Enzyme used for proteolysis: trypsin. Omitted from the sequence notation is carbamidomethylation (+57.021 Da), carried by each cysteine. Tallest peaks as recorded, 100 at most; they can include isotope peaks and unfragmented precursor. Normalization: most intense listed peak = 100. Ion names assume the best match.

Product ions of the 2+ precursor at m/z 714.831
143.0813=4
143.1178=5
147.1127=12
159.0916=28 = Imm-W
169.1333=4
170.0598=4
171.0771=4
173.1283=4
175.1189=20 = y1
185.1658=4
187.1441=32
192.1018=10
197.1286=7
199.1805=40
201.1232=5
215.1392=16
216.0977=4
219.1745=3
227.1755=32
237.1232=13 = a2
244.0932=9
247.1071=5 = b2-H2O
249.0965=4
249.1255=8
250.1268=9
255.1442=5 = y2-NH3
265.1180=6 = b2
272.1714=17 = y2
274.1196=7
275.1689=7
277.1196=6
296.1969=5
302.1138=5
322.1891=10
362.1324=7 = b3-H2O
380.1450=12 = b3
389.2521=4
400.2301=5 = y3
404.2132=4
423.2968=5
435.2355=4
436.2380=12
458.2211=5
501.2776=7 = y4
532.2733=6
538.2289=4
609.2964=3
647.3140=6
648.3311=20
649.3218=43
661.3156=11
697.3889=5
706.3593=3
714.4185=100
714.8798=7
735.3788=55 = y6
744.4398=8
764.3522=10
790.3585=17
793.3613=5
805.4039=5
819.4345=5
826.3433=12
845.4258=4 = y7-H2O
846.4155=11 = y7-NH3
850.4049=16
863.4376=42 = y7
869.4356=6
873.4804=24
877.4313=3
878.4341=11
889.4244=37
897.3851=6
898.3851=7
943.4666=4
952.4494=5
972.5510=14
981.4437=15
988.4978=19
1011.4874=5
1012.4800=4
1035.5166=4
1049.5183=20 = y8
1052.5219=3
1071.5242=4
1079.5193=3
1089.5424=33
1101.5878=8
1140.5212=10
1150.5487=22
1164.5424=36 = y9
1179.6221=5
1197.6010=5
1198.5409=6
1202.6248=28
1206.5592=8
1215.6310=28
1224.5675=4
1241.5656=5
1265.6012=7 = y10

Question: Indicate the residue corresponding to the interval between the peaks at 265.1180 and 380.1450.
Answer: The difference is 115.0270, which corresponds to aspartate (D), residue mass 115.0269.

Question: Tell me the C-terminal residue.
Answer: The residue is arginine (R).

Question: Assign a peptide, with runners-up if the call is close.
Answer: YTDWQSFTQPR, probability 0.99

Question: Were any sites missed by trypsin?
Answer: No.

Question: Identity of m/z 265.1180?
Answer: The peak at m/z 265.1180 is the ion b2, which here means the first 2 residues (YT), charge 1+.

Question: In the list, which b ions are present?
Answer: b2 and b3.

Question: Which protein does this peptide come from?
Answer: Desmocollin-1 (DSC1, Q08554), residues 816 to 826.